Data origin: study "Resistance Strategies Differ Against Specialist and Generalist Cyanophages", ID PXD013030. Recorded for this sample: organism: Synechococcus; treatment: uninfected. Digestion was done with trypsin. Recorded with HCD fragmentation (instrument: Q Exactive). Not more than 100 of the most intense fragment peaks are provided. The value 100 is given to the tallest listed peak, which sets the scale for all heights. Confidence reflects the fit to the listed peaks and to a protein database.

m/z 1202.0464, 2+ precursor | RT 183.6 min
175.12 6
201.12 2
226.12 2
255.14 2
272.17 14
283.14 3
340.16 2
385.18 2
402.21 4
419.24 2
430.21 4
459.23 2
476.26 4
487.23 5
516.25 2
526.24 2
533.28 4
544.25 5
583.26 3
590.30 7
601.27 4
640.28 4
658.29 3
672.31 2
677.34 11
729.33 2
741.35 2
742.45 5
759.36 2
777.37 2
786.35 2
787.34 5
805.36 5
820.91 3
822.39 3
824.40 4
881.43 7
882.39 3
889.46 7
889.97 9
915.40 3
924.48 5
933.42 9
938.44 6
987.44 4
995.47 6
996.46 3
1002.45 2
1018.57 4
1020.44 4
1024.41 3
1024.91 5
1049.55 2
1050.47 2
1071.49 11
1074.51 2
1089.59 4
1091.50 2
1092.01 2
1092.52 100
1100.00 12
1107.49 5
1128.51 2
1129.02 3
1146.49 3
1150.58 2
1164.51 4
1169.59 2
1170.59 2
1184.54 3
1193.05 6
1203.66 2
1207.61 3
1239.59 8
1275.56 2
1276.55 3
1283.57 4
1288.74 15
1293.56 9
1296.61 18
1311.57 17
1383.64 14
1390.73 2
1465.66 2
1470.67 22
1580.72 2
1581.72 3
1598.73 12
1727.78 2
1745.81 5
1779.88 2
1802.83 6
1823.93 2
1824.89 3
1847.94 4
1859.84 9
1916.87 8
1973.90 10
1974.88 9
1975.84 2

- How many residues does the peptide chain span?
  Peptide length = 27 residues.

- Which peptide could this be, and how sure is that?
  1. FGGPAGGGGFQSSGFPGGGFSGGGFPR (very high)

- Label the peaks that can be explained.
  y1+ +R	175.12
y2+ +P	272.17
y3+ +F	419.24
y4+ +G	476.26
y5+ +G	533.28
y6+ +G	590.30
y7+ +S	677.34
y8+ +F	824.40
y9+ +G	881.43
y10+ +G	938.44
y11+ +G	995.47
y12+ +P	1092.52
y13+ +F	1239.59
y14+ +G	1296.61
y15+ +S	1383.64
y16+ +S	1470.67
y17+ +Q	1598.73
y18+ +F	1745.81
y19+ +G	1802.83
y20+ +G	1859.84
y21+ +G	1916.87
y22+ +G	1973.90
y22++	987.44
y24++ +PA	1071.49
y25++ +G	1100.00
y26++ +G	1128.51
b5+	430.21
b6+ +G	487.23
b7+ +G	544.25
b8+ +G	601.27
b9+ +G	658.29
b10+ +F	805.36
b11+ +Q	933.42
b13+ +SS	1107.49
b14+ +G	1164.51
b15+ +F	1311.57
y2-NH3+	255.14
y3-NH3+	402.21
y4-NH3+	459.23
y5-NH3+	516.25
y12-H2O+	1074.51
y17-H2O+	1580.72
y17-NH3+	1581.72
y18-H2O+	1727.78
y25-NH3++	1091.50
b7-H2O+	526.24
b8-H2O+	583.26
b9-H2O+	640.28
b12-H2O+	1002.45
b14-H2O+	1146.49
b15-H2O+	1293.56
a10+	777.37
a15+	1283.57
p-H2O++	1193.05
int(GPA)	226.12
int(GGPA)	283.14
int(PAGGG)	340.16
y26++ isotope	1129.02

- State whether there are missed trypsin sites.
  Missed sites: 0.

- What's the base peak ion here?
  The ion y12+ accounts for m/z 1092.52: the last 12 residues (PGGGFSGGGFPR), charge 1+.